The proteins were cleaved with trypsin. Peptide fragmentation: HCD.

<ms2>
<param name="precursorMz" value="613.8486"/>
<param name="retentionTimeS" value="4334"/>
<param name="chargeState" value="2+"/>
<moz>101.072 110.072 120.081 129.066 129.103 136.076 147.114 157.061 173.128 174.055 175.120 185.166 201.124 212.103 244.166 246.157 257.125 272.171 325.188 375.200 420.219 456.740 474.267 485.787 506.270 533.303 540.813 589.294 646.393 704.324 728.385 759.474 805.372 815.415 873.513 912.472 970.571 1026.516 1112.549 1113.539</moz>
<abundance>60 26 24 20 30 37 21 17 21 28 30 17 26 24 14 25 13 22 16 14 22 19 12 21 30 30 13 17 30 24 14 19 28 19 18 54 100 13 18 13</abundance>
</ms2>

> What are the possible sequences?
AGQPNLLLSASR
Probability correct: 99%

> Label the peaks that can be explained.
175.120 -> y1, 420.219 -> y4, 533.303 -> y5, 646.393 -> y6, 759.474 -> y7, 873.513 -> y8, 970.571 -> y9, 485.787 -> y9 2+, 129.066 -> b2, 257.125 -> b3, 540.813 -> y10-H2O 2+, 101.072 -> a2, 325.188 -> int PNL

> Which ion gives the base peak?
m/z 970.571 is identified as y9, representing the last 9 residues (PNLLLSASR), charge 1+.

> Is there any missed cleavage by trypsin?
It has none.